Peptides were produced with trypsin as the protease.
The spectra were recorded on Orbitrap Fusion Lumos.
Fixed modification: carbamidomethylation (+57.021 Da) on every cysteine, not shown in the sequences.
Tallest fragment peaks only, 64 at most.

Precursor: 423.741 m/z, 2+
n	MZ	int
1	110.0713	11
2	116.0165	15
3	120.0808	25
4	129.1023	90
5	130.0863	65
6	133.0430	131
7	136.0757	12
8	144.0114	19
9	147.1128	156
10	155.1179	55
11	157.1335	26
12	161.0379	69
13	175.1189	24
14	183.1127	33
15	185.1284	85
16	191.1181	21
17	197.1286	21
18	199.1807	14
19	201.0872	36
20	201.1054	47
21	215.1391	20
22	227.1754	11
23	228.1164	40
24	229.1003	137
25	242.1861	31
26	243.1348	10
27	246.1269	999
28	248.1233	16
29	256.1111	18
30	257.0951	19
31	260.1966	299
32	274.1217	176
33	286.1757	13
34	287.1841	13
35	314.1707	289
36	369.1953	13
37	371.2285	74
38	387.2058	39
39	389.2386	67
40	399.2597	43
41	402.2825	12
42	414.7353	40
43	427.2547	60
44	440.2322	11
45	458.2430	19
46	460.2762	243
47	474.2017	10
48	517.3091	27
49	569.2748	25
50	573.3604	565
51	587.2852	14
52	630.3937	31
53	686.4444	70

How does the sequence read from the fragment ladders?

In neutral form, the 2+ precursor at m/z 423.741 has a mass of 845.467 Da.

The y series is read from the C-terminus and starts from water plus a proton (19.018):
y1 147.1128: +128.0950 = K
y2 260.1966: +113.0838 = L/I
y3 389.2386: +129.0420 = E
y4 460.2762: +71.0376 = A
y5 573.3604: +113.0842 = L/I
y6 686.4444: +113.0840 = L/I
Difference between MH+ and the last y ion: 160.03 = C(+57.02)

Here is the b series, read from the N-terminus and starting from a proton (1.007):
b2 274.1217: +273.1144 = perhaps C(+57.02) + L/I, or S + W (order unknown)
b3 387.2058: +113.0841 = L/I
b4 458.2430: +71.0372 = A
b5 587.2852: +129.0422 = E
From the final b ion to the whole peptide (MH+ minus water): 241.18 = perhaps K + L/I (order unknown)

Assigned peptide CIIAEIK, theoretical mass 845.468 Da. The masses do not tell L from I, so that choice is not read from the ladders.

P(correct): 0.99
Fragment matches: y1-H2O at 129.1023, y1-NH3 at 130.0863, a1 at 133.0430, y1 at 147.1128, internal IA-CO at 157.1335, internal IA at 185.1284, internal II-CO at 199.1807, internal AE at 201.0872, internal EI-CO at 215.1391, internal II at 227.1754, y2-H2O at 242.1861, internal EI at 243.1348, a2 at 246.1269, b2-H2O at 256.1111, y2 at 260.1966, b2 at 274.1217, y5(2+) at 287.1841, internal IAE at 314.1707, b3-H2O at 369.1953, y3-H2O at 371.2285, b3 at 387.2058, y3 at 389.2386, prec-H2O(2+) at 414.7353, internal IIAE at 427.2547, b4-H2O at 440.2322, b4 at 458.2430, y4 at 460.2762, b5-H2O at 569.2748, y5 at 573.3604, b5 at 587.2852, y6 at 686.4444